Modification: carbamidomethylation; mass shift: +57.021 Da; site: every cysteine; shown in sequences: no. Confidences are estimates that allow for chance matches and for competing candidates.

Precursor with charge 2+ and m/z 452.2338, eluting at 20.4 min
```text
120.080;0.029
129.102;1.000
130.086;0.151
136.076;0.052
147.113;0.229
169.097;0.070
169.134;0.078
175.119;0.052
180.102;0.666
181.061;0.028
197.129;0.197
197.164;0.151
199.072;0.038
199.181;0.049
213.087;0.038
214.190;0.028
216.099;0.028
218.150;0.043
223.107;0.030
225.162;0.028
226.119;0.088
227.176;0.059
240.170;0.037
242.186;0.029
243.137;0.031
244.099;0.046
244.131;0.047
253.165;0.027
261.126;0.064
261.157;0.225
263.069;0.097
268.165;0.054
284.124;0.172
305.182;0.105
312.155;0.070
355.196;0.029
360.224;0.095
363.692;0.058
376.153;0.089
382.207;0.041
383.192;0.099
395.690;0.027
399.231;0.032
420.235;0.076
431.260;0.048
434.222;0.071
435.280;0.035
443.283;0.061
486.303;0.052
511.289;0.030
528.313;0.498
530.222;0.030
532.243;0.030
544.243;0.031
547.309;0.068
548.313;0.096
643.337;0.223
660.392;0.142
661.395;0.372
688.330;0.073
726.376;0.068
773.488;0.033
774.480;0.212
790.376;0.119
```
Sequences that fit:
- LM[Oxidation]DPAVNK: 0.99
Calculated monoisotopic mass: 902.4532 Da; Matched intensity: 53%; Bonds covered: 7 of 7; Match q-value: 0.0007; Neutral mass: 902.453 Da
Matched peaks:
129.102: y1-H2O
528.313: y5
147.113: y1
261.157: y2
643.337: y6
197.129: b2-CH4SO
284.124: internal-DPA
130.086: y1-NH3
790.376: y7
383.192: internal-DPAV
360.224: y3
376.153: b3
420.235: prec-CH4SO 2+
312.155: b3-CH4SO
726.376: y7-CH4SO
261.126: b2
363.692: y7-CH4SO 2+
268.165: internal-PAV
431.260: y4
244.131: y2-NH3
382.207: internal-PAVN
544.243: b5
511.289: y5-NH3
395.690: y7 2+

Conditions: Proteins were proteolysed with trypsin. Acquired on Orbitrap Exploris 480 with HCD.